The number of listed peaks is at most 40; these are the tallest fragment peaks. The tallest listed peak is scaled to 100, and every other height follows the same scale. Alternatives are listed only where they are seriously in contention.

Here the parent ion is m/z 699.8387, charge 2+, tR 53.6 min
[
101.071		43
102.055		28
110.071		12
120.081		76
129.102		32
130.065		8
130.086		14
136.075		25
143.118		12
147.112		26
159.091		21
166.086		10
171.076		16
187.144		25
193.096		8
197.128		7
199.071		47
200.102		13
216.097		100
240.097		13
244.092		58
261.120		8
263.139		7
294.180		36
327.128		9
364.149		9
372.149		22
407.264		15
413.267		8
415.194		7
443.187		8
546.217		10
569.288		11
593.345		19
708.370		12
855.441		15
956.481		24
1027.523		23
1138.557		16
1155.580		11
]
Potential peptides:
- (cam)-GEQATFDWLFK | 70%
Neutral mass: 1397.663 Da
What each peak is:
[
101.071		43 [imm Q]
102.055		28 [imm E]
110.071		12 [unassigned]
120.081		76 [imm F]
129.102		32 [y1-18]
130.065		8 [unassigned]
130.086		14 [y1-17]
136.075		25 [unassigned]
143.118		12 [unassigned]
147.112		26 [y1]
159.091		21 [imm W]
166.086		10 [unassigned]
171.076		16 [unassigned]
187.144		25 [unassigned]
193.096		8 [unassigned]
197.128		7 [unassigned]
199.071		47 [unassigned]
200.102		13 [internal QA]
216.097		100 [a2]
240.097		13 [unassigned]
244.092		58 [b2]
261.120		8 [unassigned]
263.139		7 [unassigned]
294.180		36 [y2]
327.128		9 [unassigned]
364.149		9 [internal TFD]
372.149		22 [b3]
407.264		15 [y3]
413.267		8 [unassigned]
415.194		7 [a4]
443.187		8 [b4]
546.217		10 [unassigned]
569.288		11 [y9-18^2]
593.345		19 [y4]
708.370		12 [y5]
855.441		15 [y6]
956.481		24 [y7]
1027.523		23 [y8]
1138.557		16 [y9-17]
1155.580		11 [y9]
]

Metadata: Experimental condition: material: liver. Proteins were cut into peptides with trypsin. Method used for fragmentation: HCD.